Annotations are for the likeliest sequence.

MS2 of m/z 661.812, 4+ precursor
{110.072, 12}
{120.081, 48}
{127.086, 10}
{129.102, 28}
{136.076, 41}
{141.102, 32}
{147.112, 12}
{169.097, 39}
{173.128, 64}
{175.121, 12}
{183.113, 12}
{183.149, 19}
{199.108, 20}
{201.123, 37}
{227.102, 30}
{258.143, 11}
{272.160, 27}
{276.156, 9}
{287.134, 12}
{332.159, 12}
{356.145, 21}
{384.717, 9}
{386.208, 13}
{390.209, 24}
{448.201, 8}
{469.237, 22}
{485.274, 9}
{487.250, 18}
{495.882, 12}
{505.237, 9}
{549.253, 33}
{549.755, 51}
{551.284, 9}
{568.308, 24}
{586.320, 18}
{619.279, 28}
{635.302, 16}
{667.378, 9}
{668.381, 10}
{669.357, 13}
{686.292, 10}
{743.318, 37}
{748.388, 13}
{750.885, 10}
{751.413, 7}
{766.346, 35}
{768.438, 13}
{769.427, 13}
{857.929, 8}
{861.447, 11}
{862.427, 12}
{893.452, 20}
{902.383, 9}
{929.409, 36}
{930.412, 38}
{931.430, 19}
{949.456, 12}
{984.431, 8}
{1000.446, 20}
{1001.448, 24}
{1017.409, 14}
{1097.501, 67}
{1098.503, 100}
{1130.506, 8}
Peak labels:
| m/z | ion |
|---|---|
| 110.072 | imm H |
| 129.102 | y1-H2O |
| 136.076 | imm Y |
| 147.112 | y1 |
| 258.143 | y2-H2O |
| 276.156 | y2 |
| 448.201 | y4 |
| 495.882 | y13³⁺ |
| 635.302 | b5 |
| 743.318 | y13²⁺ |
| 748.388 | b6 |
| 862.427 | b7 |
| 902.383 | y8 |
| 949.456 | b8 |
| 1017.409 | y9 |
Potential peptides:
1) KLDDYLNSPLPEEIDTN(deam)THGDEK - 90%
Modifications: deamidation on N17 | Explained intensity: 18% | Protein match: Chloride intracellular channel protein 5 (Clic5, Q8BXK9) | Residues: 147-169 | Species: Mus musculus | Residues whose order the peaks leave open: K1-Y5, P9-L10, P11-I14, T16-H19, G20-D21

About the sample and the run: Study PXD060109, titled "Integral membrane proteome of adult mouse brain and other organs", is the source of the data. Sample from Mus musculus. Sample details: genotype: wild type; material: lung; extract: integral membrane fraction (carbonate-extracted); time: adult. Peptides were generated by digestion with trypsin.